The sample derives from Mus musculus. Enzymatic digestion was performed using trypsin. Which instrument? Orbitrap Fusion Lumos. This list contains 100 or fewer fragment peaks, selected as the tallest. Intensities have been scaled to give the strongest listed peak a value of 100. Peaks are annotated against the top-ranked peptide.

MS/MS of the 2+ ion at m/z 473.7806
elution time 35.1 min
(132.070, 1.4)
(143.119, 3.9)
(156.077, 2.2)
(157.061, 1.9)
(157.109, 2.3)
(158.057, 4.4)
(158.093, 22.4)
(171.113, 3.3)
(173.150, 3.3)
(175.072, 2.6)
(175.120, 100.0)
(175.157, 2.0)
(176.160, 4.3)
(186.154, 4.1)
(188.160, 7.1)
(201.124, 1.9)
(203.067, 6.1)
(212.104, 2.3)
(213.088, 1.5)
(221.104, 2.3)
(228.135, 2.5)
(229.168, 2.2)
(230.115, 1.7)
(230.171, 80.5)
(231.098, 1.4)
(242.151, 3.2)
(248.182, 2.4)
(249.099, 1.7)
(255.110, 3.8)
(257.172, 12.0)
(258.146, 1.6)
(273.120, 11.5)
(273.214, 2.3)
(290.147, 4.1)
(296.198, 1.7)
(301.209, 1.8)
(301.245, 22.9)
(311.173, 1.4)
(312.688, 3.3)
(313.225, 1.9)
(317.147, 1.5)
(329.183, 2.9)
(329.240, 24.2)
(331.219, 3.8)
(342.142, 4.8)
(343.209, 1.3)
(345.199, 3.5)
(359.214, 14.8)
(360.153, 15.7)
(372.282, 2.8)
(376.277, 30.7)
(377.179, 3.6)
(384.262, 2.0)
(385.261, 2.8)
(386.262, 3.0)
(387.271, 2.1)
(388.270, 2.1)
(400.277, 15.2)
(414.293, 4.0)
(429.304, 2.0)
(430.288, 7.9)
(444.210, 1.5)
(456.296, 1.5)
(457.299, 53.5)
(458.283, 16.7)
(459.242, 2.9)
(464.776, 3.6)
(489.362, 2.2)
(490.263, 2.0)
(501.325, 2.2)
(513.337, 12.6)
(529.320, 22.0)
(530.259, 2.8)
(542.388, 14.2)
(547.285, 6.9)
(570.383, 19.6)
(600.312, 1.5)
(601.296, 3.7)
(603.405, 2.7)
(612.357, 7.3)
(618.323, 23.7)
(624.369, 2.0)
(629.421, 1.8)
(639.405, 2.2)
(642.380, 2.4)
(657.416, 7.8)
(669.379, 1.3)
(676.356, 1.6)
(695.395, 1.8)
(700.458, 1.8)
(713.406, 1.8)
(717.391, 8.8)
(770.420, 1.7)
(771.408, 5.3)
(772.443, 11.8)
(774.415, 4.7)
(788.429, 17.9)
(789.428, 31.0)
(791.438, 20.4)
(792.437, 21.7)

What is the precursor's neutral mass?
It comes to 945.547 Da, via (m/z − 1.00728) × 2.

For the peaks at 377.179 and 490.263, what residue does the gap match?
gap=113.084; residue=leucine or isoleucine (L/I); residue mass=113.084

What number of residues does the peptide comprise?
7 residues.

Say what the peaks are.
175.120 = y1, 230.171 = intact tag, 457.299 = b3, 329.240 = b1, 618.323 = y6, 301.245 = a1, 158.093 = y1-NH3, 570.383 = b4, 360.153 = y3-NH3, 400.277 = b2, 542.388 = a4, 772.443 = b6, 273.120 = y2-NH3, 657.416 = b5, 547.285 = y5, 203.067 = internal SD, 290.147 = y2, 143.119 = internal GI-CO, 601.296 = y6-NH3, 464.776 = p-H2O++, 377.179 = y3, 171.113 = internal GI, 242.151 = internal AGI, 329.183 = internal AGIS, 372.282 = a2, 530.259 = y5-NH3, 175.072 = internal SD-CO, 157.109 = y1-H2O, 639.405 = b5-H2O, 490.263 = y4, 429.304 = a3, 201.124 = internal IS, 629.421 = a5, 258.146 = internal GIS, 600.312 = y6-H2O

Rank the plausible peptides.
[+229.1629]-VAGISDR 99%

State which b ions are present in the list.
b1, b2, b3, b4, b5 and b6.

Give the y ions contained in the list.
y1, y2, y3, y4, y5 and y6.